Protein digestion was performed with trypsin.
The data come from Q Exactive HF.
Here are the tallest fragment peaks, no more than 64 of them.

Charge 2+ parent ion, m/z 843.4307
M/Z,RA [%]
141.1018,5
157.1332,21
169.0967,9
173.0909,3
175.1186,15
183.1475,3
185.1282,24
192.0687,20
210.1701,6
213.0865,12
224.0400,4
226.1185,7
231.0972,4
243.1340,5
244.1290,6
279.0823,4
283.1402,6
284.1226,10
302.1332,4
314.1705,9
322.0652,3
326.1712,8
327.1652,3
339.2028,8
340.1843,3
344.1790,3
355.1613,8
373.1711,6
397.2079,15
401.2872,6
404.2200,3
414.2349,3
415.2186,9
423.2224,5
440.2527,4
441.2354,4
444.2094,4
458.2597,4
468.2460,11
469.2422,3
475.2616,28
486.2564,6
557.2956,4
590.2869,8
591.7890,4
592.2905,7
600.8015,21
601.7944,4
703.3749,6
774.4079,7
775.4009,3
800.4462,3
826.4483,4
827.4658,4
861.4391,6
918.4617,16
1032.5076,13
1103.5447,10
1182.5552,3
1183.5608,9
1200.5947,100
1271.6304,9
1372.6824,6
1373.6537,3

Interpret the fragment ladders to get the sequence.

Precursor neutral mass is 1684.847 Da (m/z 843.4307, charge state 2+).

y-ion ladder, read starting at the C-terminus, from H2O plus a proton (19.018):
y1 175.1186: +156.1008 = R
y3 404.2200: +229.1014 = perhaps Q + T (order unknown)
y4 475.2616: +71.0416 = A
y5 590.2869: +115.0253 = D
y6 703.3749: +113.0880 = L/I
y7 774.4079: +71.0330 = A
y8 861.4391: +87.0312 = S
y9 918.4617: +57.0226 = G
y10 1032.5076: +114.0459 = N
y11 1103.5447: +71.0371 = A
y12 1200.5947: +97.0500 = P
y13 1271.6304: +71.0357 = A
y14 1372.6824: +101.0520 = T
Whole peptide (MH+) minus the last y ion: 313.17 = a gap, left open

Series: b; read from: N-terminus; start: a proton (1.007):
b2 185.1282: +184.1209 = perhaps A + L/I (order unknown)
b3 314.1705: +129.0423 = E
b4 415.2186: +101.0481 = T
b5 486.2564: +71.0378 = A

Combined: {184.1209}ETAPANGSALDA{229.1014}R. These steps give only the mass of each gap. Any L could be I.

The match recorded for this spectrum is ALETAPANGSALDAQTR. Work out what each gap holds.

Gap 184.1209 -> AL (184.121)
Gap 229.1014 -> QT (229.106)
Total: 1684.838 Da calculated, 1684.847 Da from the precursor.

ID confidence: 0.90
Peaks accounted for: 1200.5947 is y12 | 475.2616 is y4 | 185.1282 is b2 | 600.8015 is y12++ | 157.1332 is a2 | 918.4617 is y9 | 175.1186 is y1 | 397.2079 is b4-H2O | 1032.5076 is y10 | 213.0865 is internal ET-H2O | 468.2460 is b5-H2O | 284.1226 is internal ETA-H2O | 1103.5447 is y11 | 1183.5608 is y12-NH3 | 169.0967 is internal AP | 1271.6304 is y13 | 314.1705 is b3 | 415.2186 is b4 | 326.1712 is internal LET-H2O | 590.2869 is y5 | 592.2905 is y12-NH3++ | 774.4079 is y7 | 861.4391 is y8 | 703.3749 is y6 | 283.1402 is internal PAN | 486.2564 is b5 | 1372.6824 is y14 | 141.1018 is internal AP-CO | 243.1340 is internal LE | 302.1332 is internal ETA | 458.2597 is a5 | 231.0972 is internal ET | 591.7890 is y12-H2O++ | 173.0909 is internal TA | 404.2200 is y3 | 344.1790 is internal LET